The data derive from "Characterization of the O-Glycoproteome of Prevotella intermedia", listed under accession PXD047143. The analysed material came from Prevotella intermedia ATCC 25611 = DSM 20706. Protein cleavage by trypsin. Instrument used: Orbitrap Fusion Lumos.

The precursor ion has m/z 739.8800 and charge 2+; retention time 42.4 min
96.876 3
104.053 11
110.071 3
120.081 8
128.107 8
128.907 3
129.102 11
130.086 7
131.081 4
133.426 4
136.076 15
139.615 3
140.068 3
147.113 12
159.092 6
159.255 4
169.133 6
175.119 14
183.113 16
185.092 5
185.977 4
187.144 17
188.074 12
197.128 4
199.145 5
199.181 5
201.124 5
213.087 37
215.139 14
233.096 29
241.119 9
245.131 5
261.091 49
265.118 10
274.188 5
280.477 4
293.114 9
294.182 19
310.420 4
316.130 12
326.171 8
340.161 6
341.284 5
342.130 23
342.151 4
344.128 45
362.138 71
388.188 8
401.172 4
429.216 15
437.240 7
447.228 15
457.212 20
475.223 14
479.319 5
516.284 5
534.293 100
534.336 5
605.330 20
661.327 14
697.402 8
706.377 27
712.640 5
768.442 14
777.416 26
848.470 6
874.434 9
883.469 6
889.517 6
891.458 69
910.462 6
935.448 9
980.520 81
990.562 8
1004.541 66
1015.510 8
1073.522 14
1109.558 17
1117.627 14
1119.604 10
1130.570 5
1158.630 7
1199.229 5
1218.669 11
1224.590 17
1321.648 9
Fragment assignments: {"147.113": "y1 +K", "294.182": "y2 +F", "437.240": "y3 +E[+14.0157]", "534.293": "y4 +P", "605.330": "y5 +A", "706.377": "y6 +T", "777.416": "y7 +A", "891.458": "y8 +N", "1004.541": "y9 +I", "1117.627": "y10 +I", "1218.669": "y11 +T", "261.091": "b2 +ME", "362.138": "b3 +T", "475.223": "b4 +I", "874.434": "b8", "129.102": "y1-H2O", "130.086": "y1-NH3", "516.284": "y4-H2O", "344.128": "b3-H2O", "457.212": "b4-H2O", "233.096": "a2", "447.228": "a4", "187.144": "internal-TI-CO", "197.128": "internal-TI-H2O", "215.139": "internal-TI", "241.119": "internal-PE[+14.0157]", "388.188": "internal-PE[+14.0157]F", "104.053": "immonium M", "120.081": "immonium F"}
Potential peptides:
1. METIINATAPE[+14.0157]FK	90%
Monoisotopic mass: 1477.7487 Da
Precursor mass error: -2.2 ppm
Intensity explained: 57%
Bonds covered: 11 of 12
Source protein: Alkyl hydroperoxide reductase C (ahpC, A0A0H5B3W0)
Taxon: Prevotella intermedia
Precursor neutral mass: 1477.745 Da